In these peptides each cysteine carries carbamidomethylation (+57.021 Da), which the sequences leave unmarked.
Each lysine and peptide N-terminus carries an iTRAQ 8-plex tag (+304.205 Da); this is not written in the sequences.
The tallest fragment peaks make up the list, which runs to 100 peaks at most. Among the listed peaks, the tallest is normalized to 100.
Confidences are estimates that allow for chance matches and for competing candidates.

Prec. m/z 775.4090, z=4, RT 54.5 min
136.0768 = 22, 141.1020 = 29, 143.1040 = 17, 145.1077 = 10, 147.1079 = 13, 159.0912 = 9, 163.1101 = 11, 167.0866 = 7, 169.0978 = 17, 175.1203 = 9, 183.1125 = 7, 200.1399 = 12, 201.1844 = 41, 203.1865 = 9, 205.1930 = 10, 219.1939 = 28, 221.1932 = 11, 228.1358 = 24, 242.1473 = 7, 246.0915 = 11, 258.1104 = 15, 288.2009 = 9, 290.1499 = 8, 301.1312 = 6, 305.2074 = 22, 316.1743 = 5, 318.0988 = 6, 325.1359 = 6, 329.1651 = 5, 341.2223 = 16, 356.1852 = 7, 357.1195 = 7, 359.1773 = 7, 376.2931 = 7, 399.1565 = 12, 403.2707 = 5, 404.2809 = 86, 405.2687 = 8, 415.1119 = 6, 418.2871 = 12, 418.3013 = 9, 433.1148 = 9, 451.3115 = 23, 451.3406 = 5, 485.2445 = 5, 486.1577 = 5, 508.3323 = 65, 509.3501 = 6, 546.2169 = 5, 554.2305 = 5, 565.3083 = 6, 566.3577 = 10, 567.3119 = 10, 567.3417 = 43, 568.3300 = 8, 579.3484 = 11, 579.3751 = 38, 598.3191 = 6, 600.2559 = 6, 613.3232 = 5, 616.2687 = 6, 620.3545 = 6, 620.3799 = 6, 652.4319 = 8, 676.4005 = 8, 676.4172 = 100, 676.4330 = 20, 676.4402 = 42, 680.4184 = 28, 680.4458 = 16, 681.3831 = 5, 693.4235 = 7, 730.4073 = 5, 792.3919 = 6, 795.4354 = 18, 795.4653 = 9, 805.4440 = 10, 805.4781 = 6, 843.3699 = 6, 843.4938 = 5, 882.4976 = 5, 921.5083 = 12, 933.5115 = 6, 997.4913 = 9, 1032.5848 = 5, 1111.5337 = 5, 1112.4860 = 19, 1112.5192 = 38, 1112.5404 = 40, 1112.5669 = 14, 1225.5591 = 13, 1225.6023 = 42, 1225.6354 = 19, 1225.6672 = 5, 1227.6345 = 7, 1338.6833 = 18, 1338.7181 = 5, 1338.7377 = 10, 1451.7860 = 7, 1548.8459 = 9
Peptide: VYLN[Deamidated]SDDLLLNLQEMNLEPAGK
Assignment confidence: secure
PTMs: deamidation on N4
Calculated mass: 3097.6467 Da
Mass error: -12.8 ppm
Matched intensity: 31%
Precursor neutral mass: 3097.607 Da
Residues the ladder does not order: N11-M15, N16-L17
Annotation:
  136.0768 immonium Y
  359.1773 internal MNL
  376.2931 a1
  404.2809 b1
  451.3115 y1
  508.3323 y2
  567.3417 b2
  579.3751 y3
  652.4319 a3
  676.4330 y4
  680.4184 b3
  795.4653 b4
  805.4781 y5
  882.4976 b5
  1032.5848 y7
  1112.5404 b7
  1225.6354 b8
  1338.7181 b9
  1451.7860 b10

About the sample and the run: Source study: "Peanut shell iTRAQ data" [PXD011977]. Origin (species): Arachis hypogaea. The digestion used trypsin. Instrument: TripleTOF 5600.